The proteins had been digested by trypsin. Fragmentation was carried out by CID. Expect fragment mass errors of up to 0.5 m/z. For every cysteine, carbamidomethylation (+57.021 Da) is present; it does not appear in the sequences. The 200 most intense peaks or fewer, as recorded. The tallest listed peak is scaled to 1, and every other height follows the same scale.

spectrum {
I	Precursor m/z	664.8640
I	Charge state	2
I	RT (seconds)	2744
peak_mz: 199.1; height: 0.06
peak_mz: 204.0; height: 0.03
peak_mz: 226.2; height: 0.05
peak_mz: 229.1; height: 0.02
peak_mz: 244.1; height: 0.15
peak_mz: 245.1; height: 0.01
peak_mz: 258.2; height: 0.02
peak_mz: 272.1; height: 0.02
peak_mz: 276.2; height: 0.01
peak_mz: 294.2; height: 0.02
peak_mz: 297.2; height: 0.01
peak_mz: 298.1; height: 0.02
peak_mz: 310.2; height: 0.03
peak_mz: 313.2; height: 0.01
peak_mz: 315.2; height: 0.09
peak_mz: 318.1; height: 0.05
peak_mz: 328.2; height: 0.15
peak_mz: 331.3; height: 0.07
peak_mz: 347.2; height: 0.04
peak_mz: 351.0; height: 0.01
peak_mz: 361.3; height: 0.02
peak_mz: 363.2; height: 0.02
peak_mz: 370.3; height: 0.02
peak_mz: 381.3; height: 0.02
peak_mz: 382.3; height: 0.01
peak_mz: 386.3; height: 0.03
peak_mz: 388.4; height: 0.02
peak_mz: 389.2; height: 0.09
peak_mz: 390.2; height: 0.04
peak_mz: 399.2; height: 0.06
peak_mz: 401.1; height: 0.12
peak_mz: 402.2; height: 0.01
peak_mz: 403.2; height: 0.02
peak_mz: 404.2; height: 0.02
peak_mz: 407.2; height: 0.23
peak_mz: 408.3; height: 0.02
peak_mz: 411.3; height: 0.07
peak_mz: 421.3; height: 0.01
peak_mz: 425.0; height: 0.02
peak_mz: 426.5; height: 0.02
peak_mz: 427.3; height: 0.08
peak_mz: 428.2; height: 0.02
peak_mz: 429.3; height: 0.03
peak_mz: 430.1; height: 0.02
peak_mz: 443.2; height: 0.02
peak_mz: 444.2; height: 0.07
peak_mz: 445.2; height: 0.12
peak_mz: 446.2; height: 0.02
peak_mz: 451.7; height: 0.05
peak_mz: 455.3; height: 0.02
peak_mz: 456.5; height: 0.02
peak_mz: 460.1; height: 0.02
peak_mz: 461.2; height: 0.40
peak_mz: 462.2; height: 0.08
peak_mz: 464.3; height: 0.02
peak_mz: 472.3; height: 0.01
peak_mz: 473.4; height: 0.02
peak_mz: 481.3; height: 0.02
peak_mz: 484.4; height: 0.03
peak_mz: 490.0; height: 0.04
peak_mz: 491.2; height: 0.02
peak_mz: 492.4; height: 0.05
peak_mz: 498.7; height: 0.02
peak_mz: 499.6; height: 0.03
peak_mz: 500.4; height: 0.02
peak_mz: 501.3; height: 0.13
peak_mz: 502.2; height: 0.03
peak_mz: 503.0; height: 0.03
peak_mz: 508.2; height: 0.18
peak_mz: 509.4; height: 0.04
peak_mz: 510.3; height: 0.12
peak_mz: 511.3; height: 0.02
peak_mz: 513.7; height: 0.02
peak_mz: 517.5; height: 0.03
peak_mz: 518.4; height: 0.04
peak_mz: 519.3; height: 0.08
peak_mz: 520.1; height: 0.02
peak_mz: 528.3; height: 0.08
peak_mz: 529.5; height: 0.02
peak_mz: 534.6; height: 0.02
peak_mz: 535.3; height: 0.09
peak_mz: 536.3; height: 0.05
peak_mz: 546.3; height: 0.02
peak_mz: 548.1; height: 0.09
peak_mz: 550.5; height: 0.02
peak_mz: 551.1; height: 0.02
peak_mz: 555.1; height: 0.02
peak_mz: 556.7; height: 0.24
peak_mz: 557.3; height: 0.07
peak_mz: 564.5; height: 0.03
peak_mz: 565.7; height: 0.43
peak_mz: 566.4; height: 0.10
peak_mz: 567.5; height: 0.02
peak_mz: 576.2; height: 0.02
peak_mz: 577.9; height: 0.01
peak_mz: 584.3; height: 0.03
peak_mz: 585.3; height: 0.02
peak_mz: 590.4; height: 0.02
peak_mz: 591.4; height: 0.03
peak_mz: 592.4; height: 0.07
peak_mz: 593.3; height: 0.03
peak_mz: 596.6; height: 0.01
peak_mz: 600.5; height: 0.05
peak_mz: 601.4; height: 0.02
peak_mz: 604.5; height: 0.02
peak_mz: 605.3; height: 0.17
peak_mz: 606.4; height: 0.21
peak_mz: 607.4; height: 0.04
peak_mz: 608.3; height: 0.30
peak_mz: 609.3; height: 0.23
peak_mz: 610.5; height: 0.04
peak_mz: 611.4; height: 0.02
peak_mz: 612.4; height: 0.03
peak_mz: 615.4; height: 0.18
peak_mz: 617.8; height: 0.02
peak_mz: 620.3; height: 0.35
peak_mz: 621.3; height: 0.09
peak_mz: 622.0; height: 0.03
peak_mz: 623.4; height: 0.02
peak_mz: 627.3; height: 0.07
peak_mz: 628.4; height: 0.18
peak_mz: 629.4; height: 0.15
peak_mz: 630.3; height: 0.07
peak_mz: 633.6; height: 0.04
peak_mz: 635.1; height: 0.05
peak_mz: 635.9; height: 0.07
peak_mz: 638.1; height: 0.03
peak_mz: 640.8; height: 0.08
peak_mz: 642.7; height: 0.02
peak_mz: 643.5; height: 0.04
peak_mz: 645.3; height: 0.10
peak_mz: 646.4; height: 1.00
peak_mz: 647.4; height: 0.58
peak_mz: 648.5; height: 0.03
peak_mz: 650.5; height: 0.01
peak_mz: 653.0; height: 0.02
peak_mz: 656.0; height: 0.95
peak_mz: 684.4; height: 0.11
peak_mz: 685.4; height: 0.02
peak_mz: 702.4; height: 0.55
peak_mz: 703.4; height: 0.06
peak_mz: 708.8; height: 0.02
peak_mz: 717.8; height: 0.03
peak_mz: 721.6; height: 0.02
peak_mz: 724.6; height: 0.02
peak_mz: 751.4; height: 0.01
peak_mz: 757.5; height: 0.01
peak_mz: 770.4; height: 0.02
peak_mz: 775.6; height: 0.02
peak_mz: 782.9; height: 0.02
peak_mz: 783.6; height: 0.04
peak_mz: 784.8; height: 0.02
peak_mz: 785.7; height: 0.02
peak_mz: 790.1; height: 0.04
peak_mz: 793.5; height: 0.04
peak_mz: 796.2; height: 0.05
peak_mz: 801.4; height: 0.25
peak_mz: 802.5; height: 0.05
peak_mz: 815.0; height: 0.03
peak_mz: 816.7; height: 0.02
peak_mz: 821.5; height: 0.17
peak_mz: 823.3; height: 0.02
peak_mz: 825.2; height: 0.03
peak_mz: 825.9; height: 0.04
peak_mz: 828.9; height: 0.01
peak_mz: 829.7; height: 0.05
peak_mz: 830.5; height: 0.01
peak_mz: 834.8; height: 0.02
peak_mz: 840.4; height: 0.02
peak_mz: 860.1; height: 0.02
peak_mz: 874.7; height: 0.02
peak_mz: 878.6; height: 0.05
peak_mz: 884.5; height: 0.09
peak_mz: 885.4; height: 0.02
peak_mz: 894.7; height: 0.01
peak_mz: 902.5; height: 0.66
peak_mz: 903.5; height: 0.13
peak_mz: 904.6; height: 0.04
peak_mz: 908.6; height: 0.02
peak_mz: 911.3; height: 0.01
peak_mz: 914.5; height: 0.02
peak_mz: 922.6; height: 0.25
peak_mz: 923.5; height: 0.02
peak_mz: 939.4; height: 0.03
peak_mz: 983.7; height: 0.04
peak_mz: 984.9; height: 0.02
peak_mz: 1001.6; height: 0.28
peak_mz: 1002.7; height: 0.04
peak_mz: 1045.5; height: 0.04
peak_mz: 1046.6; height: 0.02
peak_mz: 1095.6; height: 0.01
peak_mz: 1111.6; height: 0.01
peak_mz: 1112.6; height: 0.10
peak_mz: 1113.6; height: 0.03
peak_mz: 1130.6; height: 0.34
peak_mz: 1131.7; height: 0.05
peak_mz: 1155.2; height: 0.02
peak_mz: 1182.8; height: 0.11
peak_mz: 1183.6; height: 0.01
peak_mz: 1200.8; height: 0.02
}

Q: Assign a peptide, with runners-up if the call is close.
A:
1. VVEVTVGHTPYK	99%

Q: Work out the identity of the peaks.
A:
mz,ion
328.2,b3
389.2,y3-H2O
399.2,a4
401.1,y7++
407.2,y3
408.3,y3 iso1
427.3,b4
428.2,b4 iso1
501.3,y9++ or b10-H2O++
508.2,y4
509.4,y4 iso1
510.3,b5-H2O
511.3,b5-H2O iso1
528.3,b5
529.5,b5 iso1
565.7,y10++
606.4,y11-H2O++
615.4,y11++
628.4,y5-NH3
645.3,y5
656.0,prec-H2O++
684.4,b7
702.4,y6
703.4,y6 iso1
801.4,y7
802.5,y7 iso1
821.5,b8
884.5,y8-H2O
885.4,y8-H2O iso1
902.5,y8
903.5,y8 iso1
922.6,b9
923.5,b9 iso1
1001.6,y9
1002.7,y9 iso1
1112.6,y10-H2O
1130.6,y10
1131.7,y10 iso1
1182.8,b11
1183.6,b11 iso1

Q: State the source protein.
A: Immunodominant staphylococcal antigen B (isaB, Q9LAB5), residues 161 to 172 (other genes whose proteins hold it: 1).

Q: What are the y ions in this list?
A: y3, y4, y5, y6, y7, y8, y9, y10 and y11.